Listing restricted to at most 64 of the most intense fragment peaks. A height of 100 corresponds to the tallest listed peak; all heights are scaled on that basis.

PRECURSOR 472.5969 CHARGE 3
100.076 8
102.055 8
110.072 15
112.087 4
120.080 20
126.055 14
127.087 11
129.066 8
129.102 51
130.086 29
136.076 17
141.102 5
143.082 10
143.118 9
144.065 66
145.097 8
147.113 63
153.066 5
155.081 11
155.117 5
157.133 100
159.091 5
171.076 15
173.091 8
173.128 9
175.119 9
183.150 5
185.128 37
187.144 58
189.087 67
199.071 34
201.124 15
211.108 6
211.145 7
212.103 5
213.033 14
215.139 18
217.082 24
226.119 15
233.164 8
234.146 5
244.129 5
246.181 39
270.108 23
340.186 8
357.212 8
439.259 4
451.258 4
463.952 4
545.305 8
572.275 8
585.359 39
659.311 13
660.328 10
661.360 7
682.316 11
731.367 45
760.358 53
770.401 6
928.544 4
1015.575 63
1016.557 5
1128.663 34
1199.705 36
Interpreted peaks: 147.113: y1; 246.181: y2; 585.359: y5; 928.544: y8; 1015.575: y9; 1128.663: y10; 1199.705: y11; 217.082: b2; 129.102: y1-H2O; 130.086: y1-NH3; 357.212: y3-H2O; 199.071: b2-H2O; 270.108: b3-H2O; 189.087: a2; 340.186: internal PIE; 102.055: E immonium
Putative peptide: DTALSTNKPIEVK 0.99
Calculated monoisotopic mass: 1414.7668 Da | Precursor error: +1.5 ppm | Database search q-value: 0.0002 | Source protein: LIM domain-binding protein 3a isoform X3 (ldb3a, A0AC58H295) | Organism: Danio rerio | Residues whose order the peaks leave open: D1-T2, T6-K8, P9-E11

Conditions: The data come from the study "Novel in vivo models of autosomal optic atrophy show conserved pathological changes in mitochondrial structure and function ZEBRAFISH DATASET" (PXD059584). Species sampled: Danio rerio. The sample: material: larval heads. The proteins had been digested by trypsin. Instrument = Q Exactive. Fragments with a clear isotope pattern were recalculated as singly charged ions.